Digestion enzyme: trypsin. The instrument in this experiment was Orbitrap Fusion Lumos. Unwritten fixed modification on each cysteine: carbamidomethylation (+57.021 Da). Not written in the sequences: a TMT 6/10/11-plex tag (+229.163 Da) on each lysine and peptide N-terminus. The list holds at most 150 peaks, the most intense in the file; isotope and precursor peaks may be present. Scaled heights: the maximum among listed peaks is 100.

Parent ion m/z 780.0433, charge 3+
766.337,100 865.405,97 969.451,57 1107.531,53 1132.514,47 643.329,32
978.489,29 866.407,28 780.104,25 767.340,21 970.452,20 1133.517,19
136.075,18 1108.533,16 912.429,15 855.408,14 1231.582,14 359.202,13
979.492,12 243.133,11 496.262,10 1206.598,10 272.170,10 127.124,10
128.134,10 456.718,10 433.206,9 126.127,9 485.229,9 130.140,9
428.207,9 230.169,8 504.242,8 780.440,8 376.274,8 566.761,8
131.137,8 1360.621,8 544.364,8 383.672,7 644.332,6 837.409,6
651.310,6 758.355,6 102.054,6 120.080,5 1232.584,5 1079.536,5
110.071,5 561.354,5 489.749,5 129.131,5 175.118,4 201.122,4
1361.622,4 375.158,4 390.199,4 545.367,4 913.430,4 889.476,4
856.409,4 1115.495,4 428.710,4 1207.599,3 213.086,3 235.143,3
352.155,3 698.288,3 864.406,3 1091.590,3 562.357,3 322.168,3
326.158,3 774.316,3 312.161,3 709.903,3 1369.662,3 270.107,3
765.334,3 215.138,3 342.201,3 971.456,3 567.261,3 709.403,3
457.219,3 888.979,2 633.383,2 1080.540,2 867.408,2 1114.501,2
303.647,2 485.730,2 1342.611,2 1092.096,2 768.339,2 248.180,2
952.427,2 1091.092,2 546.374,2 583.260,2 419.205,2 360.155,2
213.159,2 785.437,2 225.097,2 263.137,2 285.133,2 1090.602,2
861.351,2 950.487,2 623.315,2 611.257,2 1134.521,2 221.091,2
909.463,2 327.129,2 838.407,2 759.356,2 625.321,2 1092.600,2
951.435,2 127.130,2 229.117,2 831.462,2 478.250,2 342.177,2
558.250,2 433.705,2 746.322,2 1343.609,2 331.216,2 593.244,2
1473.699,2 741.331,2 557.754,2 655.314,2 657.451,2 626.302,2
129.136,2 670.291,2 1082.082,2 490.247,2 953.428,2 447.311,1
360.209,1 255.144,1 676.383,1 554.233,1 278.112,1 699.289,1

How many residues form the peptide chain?
The peptide has 18 residues.

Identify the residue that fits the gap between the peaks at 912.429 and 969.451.
A gap of 57.022 fits glycine (G), residue mass 57.021.

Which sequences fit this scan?
CNFDVLEVYGGPDFHSPR
How sure: 99%

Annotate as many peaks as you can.
102.054 -> imm. E; 110.071 -> imm. H; 120.080 -> imm. F; 126.127 -> reporter; 127.124 -> reporter; 127.130 -> reporter; 128.134 -> reporter; 129.131 -> reporter; 129.136 -> reporter; 130.140 -> reporter; 131.137 -> reporter; 136.075 -> imm. Y; 175.118 -> y1; 201.122 -> internal EV-CO; 213.086 -> internal PD; 213.159 -> internal VL; 215.138 -> internal LE-CO; 221.091 -> internal YG; 225.097 -> internal HS; 229.117 -> internal EV; 230.169 -> whole tag; 235.143 -> internal VY-CO; 243.133 -> internal LE; 255.144 -> y2-NH3; 263.137 -> internal VY; 270.107 -> internal GPD; 272.170 -> y2; 278.112 -> internal YGG; 285.133 -> internal FH; 322.168 -> y5^2; 327.129 -> internal GGPD; 342.177 -> y3-NH3; 342.201 -> internal VLE; 359.202 -> y3; 360.155 -> internal PDF; 360.209 -> y3+i; 390.199 -> b1; 419.205 -> y7-H2O^2; 428.207 -> y7^2; 428.710 -> y7^2+i; 456.718 -> y8^2; 457.219 -> y8^2+i; 478.250 -> y4-H2O; 485.229 -> y9^2; 485.730 -> y9^2+i; 496.262 -> y4; 504.242 -> b2; 557.754 -> y10-H2O^2; 558.250 -> y10-NH3^2; 566.761 -> y10^2; 567.261 -> y10^2+i; 623.315 -> a3; 625.321 -> y5-H2O; 626.302 -> y5-NH3; 643.329 -> y5; 644.332 -> y5+i; 651.310 -> b3; 741.331 -> y6-NH3; 758.355 -> y6; 759.356 -> y6+i; 766.337 -> b4; 767.340 -> b4+i; 768.339 -> b4+2i; 837.409 -> a5; 838.407 -> a5+i; 855.408 -> y7; 856.409 -> y7+i; 865.405 -> b5; 866.407 -> b5+i; 867.408 -> b5+2i; 912.429 -> y8; 913.430 -> y8+i; 950.487 -> a6; 951.435 -> y9-H2O; 952.427 -> y9-NH3; 953.428 -> y9-NH3+i; 969.451 -> y9; 970.452 -> y9+i; 971.456 -> y9+2i; 978.489 -> b6; 979.492 -> b6+i; 1079.536 -> a7; 1080.540 -> a7+i; 1107.531 -> b7; 1108.533 -> b7+i; 1114.501 -> y10-H2O; 1115.495 -> y10-NH3; 1132.514 -> y10; 1133.517 -> y10+i; 1134.521 -> y10+2i; 1206.598 -> b8; 1207.599 -> b8+i; 1231.582 -> y11; 1232.584 -> y11+i; 1342.611 -> y12-H2O; 1343.609 -> y12-H2O+i; 1360.621 -> y12; 1361.622 -> y12+i; 1369.662 -> b9; 1473.699 -> y13

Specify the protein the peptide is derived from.
Cubilin (CUBN, A0ABI7YTC7), residues 1441 to 1458.

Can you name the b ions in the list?
b1, b2, b3, b4, b5, b6, b7, b8 and b9.

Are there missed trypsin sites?
Missed cleavages: none.